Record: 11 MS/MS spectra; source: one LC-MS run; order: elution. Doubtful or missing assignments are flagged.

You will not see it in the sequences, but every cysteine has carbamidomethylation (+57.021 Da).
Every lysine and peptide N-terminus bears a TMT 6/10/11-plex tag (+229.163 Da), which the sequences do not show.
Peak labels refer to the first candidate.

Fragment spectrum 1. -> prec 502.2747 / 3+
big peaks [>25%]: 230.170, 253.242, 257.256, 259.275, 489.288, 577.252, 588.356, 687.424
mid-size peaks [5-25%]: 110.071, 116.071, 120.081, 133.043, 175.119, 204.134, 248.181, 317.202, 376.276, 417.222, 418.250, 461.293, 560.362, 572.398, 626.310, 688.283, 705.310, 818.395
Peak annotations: 133.043 = imm C(cam); 175.119 = y1; 230.170 = tag ion; 317.202 = b1; 417.222 = y4; 418.250 = b2; 461.293 = a3; 489.288 = b3; 560.362 = a4; 577.252 = y5; 588.356 = b4; 687.424 = b5; 688.283 = y6-NH3; 705.310 = y6; 818.395 = y7
What it could be: {"STAVVLQCAGNR": "99%"}
Molecular formula: C59[13C]4H110N19[15N]O20S
Theoretical neutral mass: 1503.8031 Da
Explained intensity: 56%
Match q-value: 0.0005

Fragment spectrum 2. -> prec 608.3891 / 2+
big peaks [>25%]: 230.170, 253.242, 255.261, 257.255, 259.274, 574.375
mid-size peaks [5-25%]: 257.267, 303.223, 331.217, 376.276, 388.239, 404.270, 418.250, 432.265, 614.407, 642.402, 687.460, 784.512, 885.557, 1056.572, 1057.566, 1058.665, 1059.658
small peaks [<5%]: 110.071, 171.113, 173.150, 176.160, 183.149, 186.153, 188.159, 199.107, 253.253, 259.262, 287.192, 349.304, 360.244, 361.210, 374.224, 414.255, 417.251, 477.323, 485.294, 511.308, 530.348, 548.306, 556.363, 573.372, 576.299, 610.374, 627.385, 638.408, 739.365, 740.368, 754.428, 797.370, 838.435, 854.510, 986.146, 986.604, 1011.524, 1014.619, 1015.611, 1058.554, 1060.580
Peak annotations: 230.170 = tag ion; 303.223 = a1; 331.217 = b1; 376.276 = y1; 404.270 = a2; 414.255 = b2-H2O; 432.265 = b2; 477.323 = y2; 511.308 = b3-H2O; 556.363 = y3-H2O; 574.375 = y3; 614.407 = a4; 642.402 = b4; 687.460 = y4; 784.512 = y5; 885.557 = y6
What it could be: {"TTPLPTK": "50%", "TTPIPTK": "50%"}
The sequence fits with Ile and with Leu.

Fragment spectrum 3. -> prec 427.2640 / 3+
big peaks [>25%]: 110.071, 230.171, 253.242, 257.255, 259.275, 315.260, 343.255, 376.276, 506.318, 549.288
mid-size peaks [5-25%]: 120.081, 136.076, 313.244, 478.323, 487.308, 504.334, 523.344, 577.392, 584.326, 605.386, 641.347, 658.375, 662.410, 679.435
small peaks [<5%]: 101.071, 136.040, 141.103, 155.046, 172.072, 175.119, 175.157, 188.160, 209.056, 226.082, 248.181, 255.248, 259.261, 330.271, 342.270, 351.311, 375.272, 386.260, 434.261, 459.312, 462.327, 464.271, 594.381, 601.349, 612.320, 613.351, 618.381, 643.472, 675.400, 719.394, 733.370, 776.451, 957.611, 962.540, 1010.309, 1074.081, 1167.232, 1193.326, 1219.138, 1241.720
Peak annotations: 101.071 = imm Q; 136.076 = imm Y; 172.072 = int GN; 230.171 = tag ion; 315.260 = a1; 343.255 = b1; 376.276 = y1; 478.323 = a2; 487.308 = y2-NH3; 504.334 = y2; 506.318 = b2; 577.392 = a3; 601.349 = y3-NH3; 605.386 = b3; 618.381 = y3; 658.375 = y4-NH3; 662.410 = b4; 675.400 = y4; 776.451 = b5
What it could be: {"IYVGNQK": "99%"}
Molecular formula: C53[13C]8H100N12[15N]2O15
Theoretical neutral mass: 1278.7702 Da
Explained intensity: 58%
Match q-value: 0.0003

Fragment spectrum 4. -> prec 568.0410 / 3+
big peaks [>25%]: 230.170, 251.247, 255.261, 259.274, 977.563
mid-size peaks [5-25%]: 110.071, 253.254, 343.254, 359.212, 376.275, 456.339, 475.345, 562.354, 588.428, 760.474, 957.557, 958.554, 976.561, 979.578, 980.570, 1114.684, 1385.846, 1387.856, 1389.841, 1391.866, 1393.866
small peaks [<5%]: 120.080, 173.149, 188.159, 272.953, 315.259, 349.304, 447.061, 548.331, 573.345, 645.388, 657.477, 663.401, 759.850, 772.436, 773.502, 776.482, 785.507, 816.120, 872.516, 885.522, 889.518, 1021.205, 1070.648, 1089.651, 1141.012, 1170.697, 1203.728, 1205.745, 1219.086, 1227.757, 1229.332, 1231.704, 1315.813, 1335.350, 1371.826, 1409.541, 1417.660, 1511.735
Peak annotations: 230.170 = tag ion; 315.259 = a1; 343.254 = b1; 376.275 = y1; 456.339 = b2; 475.345 = y2; 588.428 = y3; 760.474 = y5; 889.518 = y6; 1114.684 = b6
What it could be: {"LIKEGDIVK": "90%"}
Molecular formula: C70[13C]12H143N14[15N]3O20
Theoretical neutral mass: 1701.1009 Da
Explained intensity: 19%
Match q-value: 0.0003

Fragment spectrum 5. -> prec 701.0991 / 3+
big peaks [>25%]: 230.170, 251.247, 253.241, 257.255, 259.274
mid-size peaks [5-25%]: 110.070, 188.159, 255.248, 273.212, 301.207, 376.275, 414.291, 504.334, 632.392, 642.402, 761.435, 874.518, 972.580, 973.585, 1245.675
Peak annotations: 230.170 = tag ion; 273.212 = a1; 301.207 = b1; 376.275 = y1; 414.291 = b2; 504.334 = y2; 632.392 = y3; 642.402 = b4; 761.435 = y4; 874.518 = y5; 973.585 = y6
What it could be: {"ALLDKEVLEQQK": "99%"}
Molecular formula: C86[13C]12H168N19[15N]3O27
Theoretical neutral mass: 2100.2763 Da
Explained intensity: 31%
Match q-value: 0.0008

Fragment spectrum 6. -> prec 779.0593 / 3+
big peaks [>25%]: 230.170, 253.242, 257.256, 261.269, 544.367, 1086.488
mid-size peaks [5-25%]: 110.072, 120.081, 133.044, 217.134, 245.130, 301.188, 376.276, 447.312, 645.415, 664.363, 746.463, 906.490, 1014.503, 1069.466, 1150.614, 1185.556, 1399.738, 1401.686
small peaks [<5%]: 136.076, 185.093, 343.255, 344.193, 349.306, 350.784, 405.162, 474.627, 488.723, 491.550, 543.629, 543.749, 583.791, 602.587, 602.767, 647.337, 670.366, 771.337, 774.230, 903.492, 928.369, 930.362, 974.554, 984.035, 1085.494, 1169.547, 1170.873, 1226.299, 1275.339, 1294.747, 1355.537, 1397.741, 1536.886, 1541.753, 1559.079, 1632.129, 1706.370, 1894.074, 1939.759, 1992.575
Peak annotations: 120.081 = imm F; 133.044 = imm C(cam); 136.076 = imm Y; 217.134 = int PF-CO; 230.170 = tag ion; 245.130 = int PF; 376.276 = y1; 405.162 = int PFC; 447.312 = y2; 543.749 = b6^2; 544.367 = y3; 645.415 = y4; 647.337 = b3-NH3; 664.363 = b3; 746.463 = y5; 906.490 = y6; 1069.466 = b6-NH3; 1086.488 = b6; 1150.614 = y8; 1185.556 = b7
What it could be: {"RYDFCDVPFCTTPAK": "99%"}
Molecular formula: C99[13C]8H161N23[15N]2O29S2
Theoretical neutral mass: 2334.1543 Da
Explained intensity: 56%
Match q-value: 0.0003

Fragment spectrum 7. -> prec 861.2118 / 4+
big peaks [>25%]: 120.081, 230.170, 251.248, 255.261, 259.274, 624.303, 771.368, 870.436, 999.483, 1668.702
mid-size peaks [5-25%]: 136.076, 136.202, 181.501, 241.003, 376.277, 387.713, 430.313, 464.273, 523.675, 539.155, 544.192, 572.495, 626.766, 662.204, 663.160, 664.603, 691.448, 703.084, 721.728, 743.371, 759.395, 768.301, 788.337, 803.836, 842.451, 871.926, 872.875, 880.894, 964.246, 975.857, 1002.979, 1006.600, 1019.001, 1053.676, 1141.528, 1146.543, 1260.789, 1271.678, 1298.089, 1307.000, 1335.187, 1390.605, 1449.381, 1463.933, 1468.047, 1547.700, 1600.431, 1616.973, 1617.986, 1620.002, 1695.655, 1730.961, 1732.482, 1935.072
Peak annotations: 120.081 = imm F; 136.076 = imm Y; 230.170 = tag ion; 376.277 = y1; 464.273 = b2; 624.303 = b3; 743.371 = a4; 771.368 = b4; 870.436 = b5; 999.483 = b6; 1146.543 = b7; 1390.605 = b9; 1668.702 = b11
What it could be: {"SFCFVEFEDYDPVDKCVLKK": "90%"}
Molecular formula: C147[13C]16H249N29[15N]4O43S2
Theoretical neutral mass: 3440.8172 Da
Explained intensity: 34%
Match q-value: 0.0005

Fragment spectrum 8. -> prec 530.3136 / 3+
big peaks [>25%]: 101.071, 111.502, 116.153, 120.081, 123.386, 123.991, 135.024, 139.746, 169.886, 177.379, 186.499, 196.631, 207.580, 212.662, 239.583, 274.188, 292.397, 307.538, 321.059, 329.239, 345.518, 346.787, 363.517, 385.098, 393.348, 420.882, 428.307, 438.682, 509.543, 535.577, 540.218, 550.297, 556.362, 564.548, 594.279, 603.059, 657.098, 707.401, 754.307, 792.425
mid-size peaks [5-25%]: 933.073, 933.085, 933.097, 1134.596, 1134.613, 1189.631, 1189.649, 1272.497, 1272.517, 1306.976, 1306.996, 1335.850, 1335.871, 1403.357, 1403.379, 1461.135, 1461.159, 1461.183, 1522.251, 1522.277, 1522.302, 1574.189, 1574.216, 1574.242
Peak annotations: 101.071 = imm Q; 120.081 = imm F; 274.188 = y2; 329.239 = b1; 428.307 = b2; 550.297 = y4; 556.362 = b3; 792.425 = y6
What it could be: {"VVQLQELFEVR": "99%"}
Molecular formula: C70[13C]4H122N17[15N]O20
Theoretical neutral mass: 1587.9187 Da
Explained intensity: 28%
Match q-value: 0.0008

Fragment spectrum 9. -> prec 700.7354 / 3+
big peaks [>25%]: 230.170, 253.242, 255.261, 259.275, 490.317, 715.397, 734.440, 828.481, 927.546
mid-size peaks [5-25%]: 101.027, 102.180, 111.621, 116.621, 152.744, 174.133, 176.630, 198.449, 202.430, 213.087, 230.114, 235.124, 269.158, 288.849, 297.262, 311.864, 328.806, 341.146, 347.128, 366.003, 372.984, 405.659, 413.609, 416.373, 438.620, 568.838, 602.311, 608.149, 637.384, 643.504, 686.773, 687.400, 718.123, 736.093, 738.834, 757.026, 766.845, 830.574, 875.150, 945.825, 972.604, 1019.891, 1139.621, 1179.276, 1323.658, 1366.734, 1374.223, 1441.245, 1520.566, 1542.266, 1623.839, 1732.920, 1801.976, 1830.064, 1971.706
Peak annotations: 213.087 = int PD; 230.170 = tag ion; 341.146 = int PDQ; 490.317 = y2; 602.311 = b3; 637.384 = y3; 687.400 = a4; 715.397 = b4; 734.440 = y4; 828.481 = b5; 927.546 = b6; 1139.621 = b8; 1366.734 = b10
What it could be: {"WEGLIVPDQVPFNK": "99%"}
Molecular formula: C94[13C]8H156N20[15N]2O25
Theoretical neutral mass: 2099.1821 Da
Explained intensity: 50%
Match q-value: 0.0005

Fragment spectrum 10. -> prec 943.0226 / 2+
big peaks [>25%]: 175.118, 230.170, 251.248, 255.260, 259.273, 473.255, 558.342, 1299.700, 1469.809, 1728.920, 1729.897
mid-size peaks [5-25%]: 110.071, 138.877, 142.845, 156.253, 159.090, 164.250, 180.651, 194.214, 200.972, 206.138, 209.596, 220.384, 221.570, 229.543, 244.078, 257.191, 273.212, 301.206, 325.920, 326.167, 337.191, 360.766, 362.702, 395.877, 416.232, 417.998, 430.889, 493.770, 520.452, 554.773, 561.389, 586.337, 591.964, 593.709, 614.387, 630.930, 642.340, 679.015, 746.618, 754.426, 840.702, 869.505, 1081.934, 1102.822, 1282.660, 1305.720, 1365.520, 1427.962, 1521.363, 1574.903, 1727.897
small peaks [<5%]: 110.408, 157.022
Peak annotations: 159.090 = imm W; 175.118 = y1; 230.170 = tag ion; 273.212 = a1; 301.206 = b1; 416.232 = b2; 473.255 = b3; 558.342 = a4; 586.337 = b4; 754.426 = b6; 1299.700 = y12; 1469.809 = y14
What it could be: {"ADGLPALSVGSWVLDR": "90%"}
Molecular formula: C82[13C]4H138N21[15N]O25
Theoretical neutral mass: 1884.0308 Da
Explained intensity: 40%
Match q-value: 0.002

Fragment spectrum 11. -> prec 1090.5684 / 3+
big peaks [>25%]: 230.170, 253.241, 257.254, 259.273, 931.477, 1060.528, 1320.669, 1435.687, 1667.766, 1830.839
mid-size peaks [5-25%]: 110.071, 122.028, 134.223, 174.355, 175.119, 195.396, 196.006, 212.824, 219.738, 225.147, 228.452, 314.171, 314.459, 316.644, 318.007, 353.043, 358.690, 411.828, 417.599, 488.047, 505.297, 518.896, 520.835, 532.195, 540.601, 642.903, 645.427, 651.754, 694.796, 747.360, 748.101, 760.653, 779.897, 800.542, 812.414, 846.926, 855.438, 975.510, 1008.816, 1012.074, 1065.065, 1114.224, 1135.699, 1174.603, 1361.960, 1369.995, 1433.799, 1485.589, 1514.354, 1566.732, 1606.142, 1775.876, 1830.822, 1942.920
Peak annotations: 110.071 = imm H; 175.119 = y1; 230.170 = tag ion; 314.171 = int LEA; 505.297 = b5-NH3^2; 747.360 = y6; 800.542 = b3; 931.477 = y8; 975.510 = b12^2; 1060.528 = y9; 1320.669 = y11; 1435.687 = y12; 1566.732 = y13; 1667.766 = y14; 1830.839 = y15
What it could be: {"NVKPEHYLYTMDFLEAISEELNR": "90%"}
Molecular formula: C142[13C]8H231N33[15N]2O44S
Theoretical neutral mass: 3268.6844 Da
Explained intensity: 37%
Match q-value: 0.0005

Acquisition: Source organism: Mytilus galloprovincialis. Recorded for this sample: run type: fraction series; material: gills; mixed conditions: control, solvent control (acetone) and TDCPP 10 µg/L at 7 and 28 days; extract: high pH reversed-phase peptide fraction; fraction: fraction 6. Digestion: trypsin. Note that the instrument was LTQ Orbitrap Elite.